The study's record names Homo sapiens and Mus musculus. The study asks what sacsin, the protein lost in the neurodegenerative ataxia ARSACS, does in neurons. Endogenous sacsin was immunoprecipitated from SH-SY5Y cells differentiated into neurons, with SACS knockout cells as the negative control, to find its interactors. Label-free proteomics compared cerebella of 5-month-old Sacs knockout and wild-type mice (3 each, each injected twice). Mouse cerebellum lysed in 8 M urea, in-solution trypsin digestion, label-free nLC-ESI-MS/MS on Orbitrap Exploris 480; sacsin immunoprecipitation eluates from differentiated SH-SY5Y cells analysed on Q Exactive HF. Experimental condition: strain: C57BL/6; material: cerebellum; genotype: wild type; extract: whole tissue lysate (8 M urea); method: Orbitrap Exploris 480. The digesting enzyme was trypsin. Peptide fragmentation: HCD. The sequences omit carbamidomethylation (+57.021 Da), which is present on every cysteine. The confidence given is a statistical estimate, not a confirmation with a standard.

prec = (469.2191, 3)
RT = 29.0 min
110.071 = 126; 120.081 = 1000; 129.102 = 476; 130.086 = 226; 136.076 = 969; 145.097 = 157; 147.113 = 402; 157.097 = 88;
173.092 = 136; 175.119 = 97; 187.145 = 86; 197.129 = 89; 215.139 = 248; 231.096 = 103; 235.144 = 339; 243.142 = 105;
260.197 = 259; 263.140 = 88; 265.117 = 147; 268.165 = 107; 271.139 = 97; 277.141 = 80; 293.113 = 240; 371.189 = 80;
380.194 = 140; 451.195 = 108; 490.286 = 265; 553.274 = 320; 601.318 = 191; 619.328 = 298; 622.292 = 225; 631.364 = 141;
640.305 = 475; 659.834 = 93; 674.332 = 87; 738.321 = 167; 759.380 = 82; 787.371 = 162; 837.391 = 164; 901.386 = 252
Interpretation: VYEIYGYHM[Oxidation]SK
Estimated confidence: probable
Modifications: oxidation on M9
Precursor error: -2.1 ppm
Matched intensity: 37%
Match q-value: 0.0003
Protein match: Glucose 1,6-bisphosphate synthase (Pgm2l1, Q8CAA7)
Organism: Mus musculus
Measured neutral mass: 1404.635 Da
Explained peaks:
m/z 110.071: imm. H
m/z 129.102: y1-H2O
m/z 130.086: y1-NH3
m/z 136.076: imm. Y
m/z 147.113: y1
m/z 235.144: a2
m/z 263.140: b2
m/z 451.195: y7++
m/z 738.321: y6
m/z 837.391: y7-CH4SO
m/z 901.386: y7
Likely also present: SPRPDSFETEIK/3 at m/z 469.24, with y2 260.197, y4 490.286, b5 553.274, y5 619.328, b6 640.305, b7 787.371